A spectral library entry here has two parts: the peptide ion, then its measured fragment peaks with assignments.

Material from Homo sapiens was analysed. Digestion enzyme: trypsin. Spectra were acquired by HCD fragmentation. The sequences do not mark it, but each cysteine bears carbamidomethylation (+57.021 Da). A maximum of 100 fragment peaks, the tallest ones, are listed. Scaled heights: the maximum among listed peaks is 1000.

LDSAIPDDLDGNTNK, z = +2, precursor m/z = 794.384
110.377|13
129.103|16 (y1-H2O)
136.600|13
139.048|13
171.837|17
229.118|39 (b2)
256.094|37 (int DSA-H2O)
274.105|32 (int DSA)
294.953|132
298.140|36 (b3-H2O)
316.150|103 (b3)
342.203|41
359.192|40 (a4)
369.178|295 (b4-H2O)
387.189|352 (b4)
394.043|24
472.278|112 (a5)
500.272|87 (b5)
524.672|28
533.269|121 (y5)
544.747|34 (y10^2)
648.295|100 (y6)
761.383|36 (y7)
876.416|35 (y8)
1004.029|37
1070.482|38 (y10-H2O)
1071.471|79 (y10-NH3)
1088.489|1000 (y10)
1201.573|37 (y11)
1596.037|32
Confidence in the match: 0.99

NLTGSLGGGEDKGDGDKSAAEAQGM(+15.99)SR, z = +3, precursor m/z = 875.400
129.103|98
138.092|62
155.118|127
175.119|64 (y1)
183.113|161
200.140|1000 (a2)
211.108|202 (b2-NH3)
228.135|762 (b2)
262.151|238 (y2)
267.146|68
311.172|103 (b3-H2O)
312.154|80 (b3-NH3)
329.182|263 (b3)
368.194|78 (b4-H2O)
402.211|61 (y4-CH4SO)
438.200|113
455.228|133 (b5-H2O)
456.212|102 (b5-NH3)
466.209|274 (y4)
473.241|156 (b5)
530.267|77 (y5-CH4SO)
533.273|156
550.301|142
551.284|215
568.312|214 (b6-H2O)
569.298|145 (b6-NH3)
576.279|415 (y11^2)
586.321|168 (b6)
594.268|208 (y5)
601.306|120 (y6-CH4SO)
608.308|64
626.317|125 (b7-NH3)
630.301|90 (y13-CH4SO^2)
653.793|66 (y13-NH3^2)
654.299|93 (y13-NH3^2 M+1)
662.302|692 (y13^2)
665.305|451 (y6)
716.297|74
739.818|68 (y15-NH3^2)
748.324|100 (y15^2)
766.010|122 (y24^3)
766.344|209 (y24^3 M+1)
774.325|74
778.360|128
780.377|73 (y16-CH4SO^2)
793.693|122
794.351|494 (y7)
799.693|746 (y25^3)
801.381|219 (b17^2)
812.374|379 (y16^2)
831.389|74
837.387|109 (y26^3)
838.046|98
840.720|78
841.043|80
844.894|165 (b18^2)
848.060|71
848.398|162
849.387|120
854.069|996 (p-CH4SO^3)
858.383|65
860.393|70
861.051|77
863.394|126
863.725|234
865.387|420 (y8)
868.727|76
869.064|166
869.397|847 (p-H2O^3)
871.052|154
872.418|99 (y9-CH4SO)
877.046|98
880.409|106 (b19^2)
915.926|76 (b20^2)
936.422|258 (y9)
959.446|183
962.921|82 (y19^2)
980.447|125 (b21^2)
987.942|212 (y21-CH4SO^2)
991.431|246 (y20^2)
1001.456|138 (b11)
1007.461|93 (b22-NH3^2)
1010.938|99 (y21-H2O^2)
1016.446|114
1019.943|871 (y21^2)
1023.454|384 (y10)
1074.467|83
1076.486|247 (y22^2)
1088.517|65
1116.513|113 (y24-CH4SO^2)
1119.998|132 (y23^2)
1139.516|74 (y24-H2O^2)
1148.512|496 (y24^2)
1151.545|105 (y11)
1167.036|129 (y25-CH4SO^2)
1190.030|96 (y25-H2O^2)
1199.040|571 (y25^2)
1301.596|252 (b14)
1323.600|67 (y13)
1473.650|84 (b16)
Confidence in the match: 0.99

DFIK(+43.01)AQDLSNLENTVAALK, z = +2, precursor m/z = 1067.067
147.112|217 (y1)
169.097|53
175.119|35
183.112|36 (int LS-H2O)
200.103|40 (int AQ)
201.124|36 (int LS)
226.118|96
235.107|455 (a2)
242.149|46 (int VAA)
242.186|120 (y2-H2O)
243.145|51 (int K(+43.01)A)
244.092|55 (int QD)
260.197|268 (y2)
261.158|33 (int FI)
263.102|972 (b2)
268.165|136
285.192|191 (int IK(+43.01))
300.156|44
315.130|57 (int AQD)
315.166|42 (int LSN)
323.136|34
331.234|365 (y3)
334.139|44
341.145|40
354.176|178
356.227|46 (int IK(+43.01)A)
358.175|105 (b3-H2O)
371.200|42
376.186|782 (b3)
393.213|185
402.216|49
402.270|643 (y4)
447.226|41
467.264|46
469.203|133
488.214|44
501.335|189 (y5)
505.237|47
530.261|258 (b4-NH3)
547.285|254 (b4)
573.305|123
575.314|108
599.313|59
601.294|220 (b5-NH3)
602.385|96 (y6)
618.322|165 (b5)
628.332|42
654.310|44
671.337|41
685.351|42
702.356|38
703.379|35
704.366|33
716.432|293 (y7)
729.347|55 (b6-NH3)
730.363|36
749.899|35
757.372|40 (b13-H2O^2)
818.412|57
828.446|46 (y8-NH3)
829.417|39
844.385|101 (b7-NH3)
845.480|392 (y8)
846.466|207
854.409|48
858.978|43
861.415|61 (b7)
862.432|118
871.459|41
887.425|36
907.467|34
914.497|52
933.515|42
947.992|33
957.476|62 (b8-NH3)
958.565|231 (y9)
959.545|53
969.480|35
970.510|36
974.486|57 (b8)
975.520|33
996.548|39
1037.032|63
1045.556|291
1059.020|46
1072.595|353 (y10)
1142.596|56 (y11-NH3)
1159.629|1000 (y11)
1256.626|51
1272.712|421 (y12)
1370.724|109 (y13-NH3)
1387.746|699 (y13)
1498.782|367 (y14-NH3)
1499.766|230
1515.805|527 (y14)
1551.794|57
1569.822|125 (y15-NH3)
1570.801|100
1586.833|944 (y15)
1741.911|48
Confidence in the match: 0.99